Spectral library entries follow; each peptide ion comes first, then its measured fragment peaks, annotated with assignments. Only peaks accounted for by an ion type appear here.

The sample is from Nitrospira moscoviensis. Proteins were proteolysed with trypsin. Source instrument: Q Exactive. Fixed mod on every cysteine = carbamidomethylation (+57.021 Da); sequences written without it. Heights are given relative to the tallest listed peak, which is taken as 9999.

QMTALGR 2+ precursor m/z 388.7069
74.0605,1003 imm(T)
84.0444,614 imm(Q-NH3)
86.0966,9999 imm(L/I)
101.0711,383 a1
104.0530,535 imm(M)
112.0871,448 imm(R-NH3)
158.0922,420 y1-NH3
175.1180,2035 y1
215.1130,265 y2-NH3
232.1389,934 y2
242.0944,565 b2-H2O
243.0795,172 b2-NH3
260.1052,197 b2
344.1241,284 b3-NH3
345.2227,909 y3
379.7011,601 p-H2O^2
416.2596,779 y4
517.3065,1369 y5
Confidence in the match: 99%

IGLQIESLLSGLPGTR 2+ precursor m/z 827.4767
127.0854,1328 internal PG-CO
143.1173,2456 a2
155.0802,1654 internal PG
158.0899,1202 y1-NH3
171.1117,4074 b2
173.1267,1846 internal SL-CO
175.1184,7489 y1
183.1474,1559 internal LP-CO
201.1226,1767 internal SL
211.1428,1629 internal LP
214.1542,939 internal LQ-CO
215.1371,1080 internal IE-CO
225.1232,950 internal IE-H2O
242.1495,5073 internal LQ
243.1321,1094 internal IE
284.1957,2308 b3
299.1696,4968 internal GLQ
371.1893,1069 internal QIE
395.2279,1824 b4-NH3
412.2547,4616 b4
413.2136,3506 y4-NH3
430.2400,9594 y4
600.3455,3642 y6
677.3752,1102 y13-NH3^2
687.3762,5595 y7
800.4635,6586 y8
913.5435,2744 y9
1000.5778,8027 y10
1111.6058,1787 y11-H2O
1129.6155,9999 y11
1242.7070,5927 y12
Confidence in the match: 99%